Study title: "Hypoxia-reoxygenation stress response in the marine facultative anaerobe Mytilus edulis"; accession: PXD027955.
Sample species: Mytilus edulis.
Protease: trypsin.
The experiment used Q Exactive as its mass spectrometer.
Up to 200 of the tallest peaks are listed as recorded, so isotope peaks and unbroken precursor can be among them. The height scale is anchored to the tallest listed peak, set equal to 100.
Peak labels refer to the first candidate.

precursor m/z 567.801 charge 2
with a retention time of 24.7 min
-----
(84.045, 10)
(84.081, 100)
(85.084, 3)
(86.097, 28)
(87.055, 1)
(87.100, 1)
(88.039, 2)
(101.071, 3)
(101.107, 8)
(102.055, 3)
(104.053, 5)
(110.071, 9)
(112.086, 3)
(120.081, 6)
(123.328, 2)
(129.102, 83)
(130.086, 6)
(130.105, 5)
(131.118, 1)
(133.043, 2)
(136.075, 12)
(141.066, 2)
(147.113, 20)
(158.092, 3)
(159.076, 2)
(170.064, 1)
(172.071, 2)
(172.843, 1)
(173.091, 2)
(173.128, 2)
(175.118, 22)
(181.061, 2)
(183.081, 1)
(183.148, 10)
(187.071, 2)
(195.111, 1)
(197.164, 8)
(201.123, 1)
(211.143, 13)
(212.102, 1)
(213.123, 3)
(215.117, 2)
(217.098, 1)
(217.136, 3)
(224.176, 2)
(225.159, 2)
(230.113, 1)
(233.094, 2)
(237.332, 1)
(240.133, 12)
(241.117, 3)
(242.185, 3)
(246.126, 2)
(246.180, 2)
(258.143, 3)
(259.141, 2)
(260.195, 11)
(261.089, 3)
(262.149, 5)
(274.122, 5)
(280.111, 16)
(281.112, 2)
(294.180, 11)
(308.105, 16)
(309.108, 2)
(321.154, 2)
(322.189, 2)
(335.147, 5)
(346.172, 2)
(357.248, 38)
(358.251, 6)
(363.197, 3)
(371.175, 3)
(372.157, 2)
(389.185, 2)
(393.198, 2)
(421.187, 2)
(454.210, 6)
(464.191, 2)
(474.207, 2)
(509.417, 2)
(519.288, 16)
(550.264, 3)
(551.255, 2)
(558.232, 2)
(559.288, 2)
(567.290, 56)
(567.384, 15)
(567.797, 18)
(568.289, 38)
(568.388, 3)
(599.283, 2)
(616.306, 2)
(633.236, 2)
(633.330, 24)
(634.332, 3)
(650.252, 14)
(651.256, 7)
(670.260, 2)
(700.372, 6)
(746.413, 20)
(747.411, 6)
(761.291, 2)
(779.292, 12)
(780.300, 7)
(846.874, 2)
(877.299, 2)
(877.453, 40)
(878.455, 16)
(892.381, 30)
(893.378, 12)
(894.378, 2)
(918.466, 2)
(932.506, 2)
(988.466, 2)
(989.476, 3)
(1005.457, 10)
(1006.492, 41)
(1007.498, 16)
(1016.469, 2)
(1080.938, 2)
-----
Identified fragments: 175.118 -> y1 +R; 363.197 -> y3 +ST; 519.288 -> y5 +GV; 633.330 -> y6 +N; 746.413 -> y7 +L; 877.453 -> y8 +M; 1006.492 -> y9 +E; 258.143 -> b2 +KE; 389.185 -> b3 +M; 616.306 -> b5 +LN; 158.092 -> y1-17; 259.141 -> y2-17; 346.172 -> y3-17; 989.476 -> y9-17; 240.133 -> b2-18; 241.117 -> b2-17; 371.175 -> b3-18; 372.157 -> b3-17; 599.283 -> b5-17; 101.107 -> a1; 559.288 -> precursor-17^2; 567.797 -> precursor^2; 84.045 -> imm. E-18; 84.081 -> imm. K-17; 86.097 -> imm. L/I; 87.055 -> imm. N; 102.055 -> imm. E; 104.053 -> imm. M; 112.086 -> imm. R-17; 85.084 -> imm. K-17 isotope; 87.100 -> imm. L/I isotope; 634.332 -> y6 isotope; 747.411 -> y7 isotope; 878.455 -> y8 isotope; 1007.498 -> y9 isotope
ID: KEMLNGVSTR - 0.99
Mods: none; Molecular formula: C46H83N15O16S; Monoisotopic mass: 1133.5863 Da; Explained intensity: 41%; Backbone bonds with an ion: 7 of 9; Organism: Mytilus edulis; Order not fixed by the main ion series: G6-V7, S8-T9